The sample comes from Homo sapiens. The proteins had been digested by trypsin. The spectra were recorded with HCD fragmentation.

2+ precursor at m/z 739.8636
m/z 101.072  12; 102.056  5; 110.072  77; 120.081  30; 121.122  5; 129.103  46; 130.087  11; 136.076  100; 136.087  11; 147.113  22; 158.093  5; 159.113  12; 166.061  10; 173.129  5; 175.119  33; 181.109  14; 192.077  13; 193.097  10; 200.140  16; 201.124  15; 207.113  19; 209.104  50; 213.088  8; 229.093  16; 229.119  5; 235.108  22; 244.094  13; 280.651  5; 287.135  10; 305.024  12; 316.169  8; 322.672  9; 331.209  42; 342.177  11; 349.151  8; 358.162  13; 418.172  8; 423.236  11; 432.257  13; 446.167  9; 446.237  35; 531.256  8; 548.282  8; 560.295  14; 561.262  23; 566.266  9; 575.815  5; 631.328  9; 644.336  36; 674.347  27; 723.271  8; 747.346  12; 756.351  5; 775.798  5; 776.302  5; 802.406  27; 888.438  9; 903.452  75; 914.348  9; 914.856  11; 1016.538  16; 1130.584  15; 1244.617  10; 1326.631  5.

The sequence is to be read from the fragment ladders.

The uncharged mass of the precursor at m/z 739.8636 (2+) is 1477.713 Da.

Start at 19.018 (water plus a proton) and follow the y series from the C-terminus:
y1 175.119: +156.101 = R
y ion 331.209: +156.090 = a gap that may be R, or G + V (this step gives no order)
y ion 446.237: +115.028 = possibly D
y ion 561.262: +115.025 = D
y ion 674.347: +113.085 = L/I
y ion 802.406: +128.059 = Q
y ion 903.452: +101.046 = T
y ion 1016.538: +113.086 = L/I
y ion 1130.584: +114.046 = N
y ion 1244.617: +114.033 = N
End of the y ladder to MH+: 234.10 = a gap that may be A + Y, or F + S, or H + P (this step gives no order)

Reading the b ions from the N-terminus, with a proton (1.007) as the start:
b2 235.108: +234.101 = a gap that may be A + Y, or F + S, or H + P (this step gives no order)
b3 349.151: +114.043 = N

These singly charged ions give only part of the sequence: [gap 234.101]NNLTQLD[gap 115.028][gap 156.090]R. L is written for L/I.

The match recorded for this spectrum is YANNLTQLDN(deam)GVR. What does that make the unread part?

234.101: YA, 234.100 by calculation
115.028: N(deam), 115.027 by calculation
156.090: GV, 156.090 by calculation
Peptide mass: 1477.716 Da (calculated).

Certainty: secure
Labelled peaks: 101.072 imm Q, 136.076 imm Y, 158.093 y1-NH3+, 175.119 y1+, 201.124 internal LD-CO, 207.113 a2+, 229.093 internal NN, 229.119 internal LD, 235.108 b2+, 331.209 y3+, 342.177 internal NNL, 349.151 b3+, 446.167 b4-NH3+, 446.237 y4+, 561.262 y5+, 674.347 y6+, 802.406 y7+, 903.452 y8+, 1016.538 y9+, 1130.584 y10+, 1244.617 y11+